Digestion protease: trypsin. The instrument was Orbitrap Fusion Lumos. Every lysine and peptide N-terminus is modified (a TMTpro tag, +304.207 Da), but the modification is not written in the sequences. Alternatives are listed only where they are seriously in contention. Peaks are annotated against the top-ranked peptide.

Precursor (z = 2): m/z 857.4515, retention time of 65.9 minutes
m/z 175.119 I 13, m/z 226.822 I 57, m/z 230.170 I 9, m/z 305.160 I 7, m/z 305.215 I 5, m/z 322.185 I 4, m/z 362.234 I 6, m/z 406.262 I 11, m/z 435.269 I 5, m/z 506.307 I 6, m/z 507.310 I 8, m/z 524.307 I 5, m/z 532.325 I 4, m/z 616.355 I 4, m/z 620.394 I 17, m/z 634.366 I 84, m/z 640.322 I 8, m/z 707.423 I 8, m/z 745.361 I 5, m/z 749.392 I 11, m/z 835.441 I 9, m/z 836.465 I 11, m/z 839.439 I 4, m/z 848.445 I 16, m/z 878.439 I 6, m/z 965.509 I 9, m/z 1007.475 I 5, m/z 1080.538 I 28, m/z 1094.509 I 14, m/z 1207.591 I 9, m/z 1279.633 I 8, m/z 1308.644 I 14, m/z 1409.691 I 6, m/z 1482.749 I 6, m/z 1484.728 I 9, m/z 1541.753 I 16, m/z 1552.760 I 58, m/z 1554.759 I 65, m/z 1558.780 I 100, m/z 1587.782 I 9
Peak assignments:
175.119 → y1 +R
322.185 → y2 +F
435.269 → y3 +L
506.307 → y4 +A
634.366 → y5 +Q
749.392 → y6 +D
878.439 → y7 +E
1007.475 → y8 +E
1094.509 → y9 +S
1207.591 → y10 +L
1308.644 → y11 +T
406.262 → b1 +T
507.310 → b2 +T
620.394 → b3 +L
707.423 → b4 +S
836.465 → b5 +E
965.509 → b6 +E
1080.538 → b7 +D
1279.633 → b9 +QA
305.160 → y2-NH3
848.445 → parent-H2O++
305.215 → cleaved tag
Peptide: TTLSEEDQALFR (prob. 99%)
Precursor error: -1.2 ppm | Bond coverage: 11 of 11 | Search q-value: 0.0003